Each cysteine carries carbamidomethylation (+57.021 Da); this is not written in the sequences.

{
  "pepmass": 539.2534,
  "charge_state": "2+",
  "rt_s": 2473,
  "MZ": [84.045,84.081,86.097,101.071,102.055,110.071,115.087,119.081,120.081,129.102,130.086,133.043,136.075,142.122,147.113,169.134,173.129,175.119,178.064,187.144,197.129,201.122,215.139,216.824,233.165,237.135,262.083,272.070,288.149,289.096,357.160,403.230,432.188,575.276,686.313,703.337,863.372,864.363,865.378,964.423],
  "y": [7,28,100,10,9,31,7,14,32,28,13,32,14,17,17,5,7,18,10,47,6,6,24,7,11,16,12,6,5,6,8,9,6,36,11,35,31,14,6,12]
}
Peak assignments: imm. L/I (86.097), a2+ (187.144), y5+ (575.276), y6+ (703.337), imm. C(cam) (133.043), y7+ (863.372), b2+ (215.139), y1+ (175.119), y8+ (964.423), y6-NH3+ (686.313), imm. Q (101.071), y3+ (403.230), b3-H2O+ (357.160), imm. Q-NH3 (84.045), internal CQ (289.096), y7++ (432.188), b2-H2O+ (197.129)
Possible identities: {"ITCQGDS(fo)LR": "90%"}
Chemical formula: C42H72N14O17S | Theoretical neutral mass: 1076.4921 Da | Precursor error: +0.2 ppm | Bond coverage: 6 of 8 | From protein: Immunoglobulin lambda variable 3-19 (IGLV3-19, P01714) | Location: 39-47 | Organism: Homo sapiens | Order not shown by the fragments: G5-D6, S7-L8

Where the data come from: Species: Homo sapiens. Sample conditions: material: wound fluid; clinical group: fingertip amputation wound; treatment: silicone finger cap. Proteins were cut into peptides with trypsin. Run on Q Exactive HF.